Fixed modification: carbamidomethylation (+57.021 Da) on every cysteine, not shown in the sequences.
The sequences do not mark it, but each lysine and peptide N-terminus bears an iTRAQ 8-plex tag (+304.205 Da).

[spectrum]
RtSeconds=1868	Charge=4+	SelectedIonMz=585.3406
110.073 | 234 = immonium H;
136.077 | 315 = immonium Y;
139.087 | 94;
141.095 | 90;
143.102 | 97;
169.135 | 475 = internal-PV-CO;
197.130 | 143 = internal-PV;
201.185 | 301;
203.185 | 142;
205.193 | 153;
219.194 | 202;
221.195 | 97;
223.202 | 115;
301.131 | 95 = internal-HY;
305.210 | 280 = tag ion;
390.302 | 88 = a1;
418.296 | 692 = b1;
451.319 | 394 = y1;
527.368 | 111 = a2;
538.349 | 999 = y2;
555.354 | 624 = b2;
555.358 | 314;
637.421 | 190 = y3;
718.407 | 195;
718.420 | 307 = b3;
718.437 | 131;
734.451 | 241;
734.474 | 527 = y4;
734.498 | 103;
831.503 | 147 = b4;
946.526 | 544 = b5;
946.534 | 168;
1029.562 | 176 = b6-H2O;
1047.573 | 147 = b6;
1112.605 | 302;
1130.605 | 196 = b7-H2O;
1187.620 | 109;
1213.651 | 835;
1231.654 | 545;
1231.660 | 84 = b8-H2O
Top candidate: IHYLDTTTLIEPVSK [near certain, 99%]
Modifications: only the fixed ones; Calculated monoisotopic mass: 2337.3405 Da; Mass error: -3.1 ppm; Share of listed intensity explained: 62%; Bonds covered: 10 of 14; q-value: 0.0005; Protein: Adapter molecule crk (CRK, A0ABI8AMH7); Residues: 175-189; Organism: Felis catus; Order not fixed by the main ion series: T7-E11

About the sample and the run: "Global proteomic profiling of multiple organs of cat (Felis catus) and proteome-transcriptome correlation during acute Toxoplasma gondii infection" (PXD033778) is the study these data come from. Source organism: Felis catus. Conditions of this sample: time: 7 days post-infection. Cleaved with trypsin. Recorded on TripleTOF 5600.